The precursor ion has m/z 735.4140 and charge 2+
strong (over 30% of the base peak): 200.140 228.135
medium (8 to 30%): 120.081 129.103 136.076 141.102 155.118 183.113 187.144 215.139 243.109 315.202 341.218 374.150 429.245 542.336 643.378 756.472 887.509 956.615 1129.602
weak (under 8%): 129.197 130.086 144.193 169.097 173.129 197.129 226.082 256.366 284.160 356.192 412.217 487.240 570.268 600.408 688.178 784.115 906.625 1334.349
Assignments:
y3	315.202
y4	429.245
y6	643.378
y8	887.509
y10	1129.602
b2	228.135
b3	341.218
y1-H2O	129.103
y1-NH3	130.086
y4-NH3	412.217
a2	200.140
PA-CO internal	141.102
PA internal	169.097
LT-CO internal	187.144
LT-H2O internal	197.129
LT internal	215.139
NQ internal	243.109
INQ internal	356.192
NQM internal	374.150
Match: NLINQMLTINPAK
Confidence in the match: 99%
Modified residues: none; Chemical formula: C64H112N18O19S; Monoisotopic mass: 1468.8072 Da; Error: +4.3 ppm; Explained intensity: 71%

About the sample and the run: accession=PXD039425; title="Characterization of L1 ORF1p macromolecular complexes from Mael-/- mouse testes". Species of origin: Mus musculus. Anti-ORF1p antibody on Dynabeads M-270 Epoxy, testis extracts; beads dissolved in SDS/DTT, in-solution trypsin digestion, desalting; nanoLC (UltiMate 3000, PicoFrit C18, 3-36% acetonitrile) on Q Exactive; Proteome Discoverer SEQUEST, PSM counts. Experimental condition: strain: C57BL/6; material: testis extract; genotype: Mael knockout; time: 3 months of age; treatment: anti-ORF1p immunoprecipitation; rnase treatment: none. Proteins were subjected to digestion with trypsin. Run on Q Exactive, fragmented with HCD.